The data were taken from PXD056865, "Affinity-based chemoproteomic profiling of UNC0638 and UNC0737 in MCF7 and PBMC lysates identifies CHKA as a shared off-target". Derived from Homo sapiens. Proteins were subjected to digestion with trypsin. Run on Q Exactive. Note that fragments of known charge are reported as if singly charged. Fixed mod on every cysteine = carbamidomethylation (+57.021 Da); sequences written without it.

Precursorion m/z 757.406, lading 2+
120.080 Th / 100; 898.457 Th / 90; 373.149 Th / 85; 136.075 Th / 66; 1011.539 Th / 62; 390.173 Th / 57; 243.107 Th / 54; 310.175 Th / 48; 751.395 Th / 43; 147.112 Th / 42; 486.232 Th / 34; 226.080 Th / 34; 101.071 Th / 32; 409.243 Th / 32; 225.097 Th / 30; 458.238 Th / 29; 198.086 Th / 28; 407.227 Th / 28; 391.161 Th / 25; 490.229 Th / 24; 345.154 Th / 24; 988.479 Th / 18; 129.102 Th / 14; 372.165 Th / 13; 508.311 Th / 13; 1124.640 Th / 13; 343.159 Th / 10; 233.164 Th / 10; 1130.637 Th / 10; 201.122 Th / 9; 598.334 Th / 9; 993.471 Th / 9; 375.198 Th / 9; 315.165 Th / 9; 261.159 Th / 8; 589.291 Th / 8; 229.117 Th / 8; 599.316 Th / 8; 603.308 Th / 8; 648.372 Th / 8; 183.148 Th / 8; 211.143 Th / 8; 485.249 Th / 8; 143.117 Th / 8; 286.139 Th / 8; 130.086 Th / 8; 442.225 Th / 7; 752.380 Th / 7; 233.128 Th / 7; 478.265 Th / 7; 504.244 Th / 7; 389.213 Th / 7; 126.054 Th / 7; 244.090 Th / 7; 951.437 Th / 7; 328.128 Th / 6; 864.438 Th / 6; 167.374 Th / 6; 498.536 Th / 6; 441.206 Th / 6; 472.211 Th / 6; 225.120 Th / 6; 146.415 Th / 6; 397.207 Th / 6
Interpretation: QNFLLFGADVVYK, 0.99
Calculated monoisotopic mass: 1512.7977 Da; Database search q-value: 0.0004; Organism: Homo sapiens; Order not fixed by the main ion series: Q1-N2, G7-D9
Explained peaks:
mz,ion
120.080,imm F
898.457,y8
373.149,b3-NH3
136.075,imm Y
1011.539,y9
390.173,b3
243.107,b2
310.175,y2
751.395,y7
147.112,y1
486.232,b4-NH3
226.080,b2-NH3
101.071,a1
409.243,y3
225.097,b2-H2O
391.161,internal FGAD
988.479,b9-H2O
129.102,y1-H2O
372.165,b3-H2O
508.311,y4
1124.640,y10
343.159,internal GADV
233.164,internal FL-CO
598.334,b5-H2O
375.198,internal NFL
261.159,internal FL
599.316,b5-NH3
485.249,b4-H2O
286.139,internal ADV
130.086,y1-NH3
389.213,internal LFGA
244.090,internal GAD